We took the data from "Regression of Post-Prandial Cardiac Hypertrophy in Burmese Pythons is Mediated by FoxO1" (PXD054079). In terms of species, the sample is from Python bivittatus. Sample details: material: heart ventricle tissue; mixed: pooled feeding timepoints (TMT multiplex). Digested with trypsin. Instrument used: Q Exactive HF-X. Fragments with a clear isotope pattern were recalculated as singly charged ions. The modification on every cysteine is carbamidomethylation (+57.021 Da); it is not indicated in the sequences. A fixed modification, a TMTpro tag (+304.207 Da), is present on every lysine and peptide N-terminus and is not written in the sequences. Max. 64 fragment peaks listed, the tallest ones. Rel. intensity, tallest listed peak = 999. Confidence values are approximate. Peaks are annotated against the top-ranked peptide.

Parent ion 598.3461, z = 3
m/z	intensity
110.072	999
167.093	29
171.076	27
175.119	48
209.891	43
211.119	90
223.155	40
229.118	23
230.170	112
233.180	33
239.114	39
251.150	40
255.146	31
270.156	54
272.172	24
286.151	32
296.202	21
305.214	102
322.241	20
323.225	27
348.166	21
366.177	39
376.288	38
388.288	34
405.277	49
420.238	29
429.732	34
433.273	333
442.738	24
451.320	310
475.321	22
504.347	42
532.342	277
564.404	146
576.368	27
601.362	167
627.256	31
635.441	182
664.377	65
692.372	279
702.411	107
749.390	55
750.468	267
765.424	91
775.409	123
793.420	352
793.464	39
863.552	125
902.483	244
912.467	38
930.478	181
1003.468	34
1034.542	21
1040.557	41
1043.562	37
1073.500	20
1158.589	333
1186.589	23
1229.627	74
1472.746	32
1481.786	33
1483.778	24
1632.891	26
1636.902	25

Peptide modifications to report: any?
The answer is no.

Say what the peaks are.
110.072 immonium H, 793.420 b4, 433.273 b1, 1158.589 b7, 451.320 y1, 692.372 b3, 532.342 b2, 750.468 y4, 902.483 a5, 635.441 y3, 930.478 b5, 564.404 y2, 863.552 y5, 775.409 b4-H2O, 305.214 intact tag, 765.424 a4, 211.119 internal TH-CO, 1229.627 b8, 664.377 a3, 405.277 a1, 504.347 a2, 223.155 internal HL-CO, 251.150 internal HL, 366.177 internal HLD, 239.114 internal TH, 912.467 b5-H2O, 1043.562 b6, 229.118 internal LD

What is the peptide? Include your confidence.
QVCTHLDALK, 99%

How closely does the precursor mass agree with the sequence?
+0.1 ppm, based on a calculated m/z of 598.3460.

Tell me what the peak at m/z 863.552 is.
The signal at m/z 863.552 is annotated y5: the last 5 residues (LDALK), charge 1+.

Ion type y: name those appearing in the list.
y1, y2, y3, y4 and y5.